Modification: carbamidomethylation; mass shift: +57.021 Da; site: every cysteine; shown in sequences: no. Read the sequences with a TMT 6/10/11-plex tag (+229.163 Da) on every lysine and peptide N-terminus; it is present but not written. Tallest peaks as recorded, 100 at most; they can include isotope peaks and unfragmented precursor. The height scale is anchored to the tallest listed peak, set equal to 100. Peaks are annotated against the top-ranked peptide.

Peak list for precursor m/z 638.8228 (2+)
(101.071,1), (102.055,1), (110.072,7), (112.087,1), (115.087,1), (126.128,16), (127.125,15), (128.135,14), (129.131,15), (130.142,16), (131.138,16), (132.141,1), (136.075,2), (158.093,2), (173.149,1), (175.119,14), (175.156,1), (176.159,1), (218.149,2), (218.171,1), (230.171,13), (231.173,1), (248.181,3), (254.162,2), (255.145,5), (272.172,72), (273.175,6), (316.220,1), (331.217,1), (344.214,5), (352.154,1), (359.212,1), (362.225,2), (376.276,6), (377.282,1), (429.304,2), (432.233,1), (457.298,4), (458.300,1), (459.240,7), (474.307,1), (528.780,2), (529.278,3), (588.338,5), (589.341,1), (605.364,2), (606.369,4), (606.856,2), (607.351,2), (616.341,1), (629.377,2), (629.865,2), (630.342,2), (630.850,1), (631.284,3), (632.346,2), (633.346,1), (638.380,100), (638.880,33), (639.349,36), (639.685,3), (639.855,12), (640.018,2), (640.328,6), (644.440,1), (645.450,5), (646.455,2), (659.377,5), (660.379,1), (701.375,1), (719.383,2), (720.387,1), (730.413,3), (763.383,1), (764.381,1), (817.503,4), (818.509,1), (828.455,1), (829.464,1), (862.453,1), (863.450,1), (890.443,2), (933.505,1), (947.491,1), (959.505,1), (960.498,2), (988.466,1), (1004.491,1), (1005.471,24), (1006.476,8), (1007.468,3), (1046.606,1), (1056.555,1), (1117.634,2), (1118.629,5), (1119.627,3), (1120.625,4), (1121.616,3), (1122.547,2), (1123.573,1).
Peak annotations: 112.09 is imm. R-NH3 | 126.13 is tag reporter | 127.13 is tag reporter | 128.14 is tag reporter | 129.13 is tag reporter | 130.14 is tag reporter | 131.14 is tag reporter | 132.14 is tag reporter iso1 | 158.09 is y1-NH3 | 175.12 is y1 | 230.17 is cleaved tag | 231.17 is cleaved tag iso1 | 254.16 is y2-H2O | 255.15 is y2-NH3 | 272.17 is y2 | 273.18 is y2 iso1 | 316.22 is a1 | 344.21 is b1 | 429.30 is a2 | 457.30 is b2 | 458.30 is b2 iso1 | 588.34 is b3 | 589.34 is b3 iso1 | 659.38 is b4 | 660.38 is b4 iso1 | 730.41 is b5 | 862.45 is a6 | 890.44 is b6 | 1005.47 is b7 | 1006.48 is b7 iso1
Interpretation: NIMAACDPR [near certain, 99%]
Modified residues: only the fixed ones
Calculated monoisotopic mass: 1275.6267 Da
Precursor mass error: +3.4 ppm
Explained intensity: 46%
Bond coverage: 8 of 8
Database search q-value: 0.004
Source protein: Tubulin beta chain (Tubb1, A6KL34)
Stretches of unproven order: none

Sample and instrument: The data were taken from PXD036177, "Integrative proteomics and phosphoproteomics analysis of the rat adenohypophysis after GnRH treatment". The sample under study is from Rattus norvegicus. The proteins underwent trypsin digestion. Fragment spectra were generated by HCD and measured on Q Exactive HF.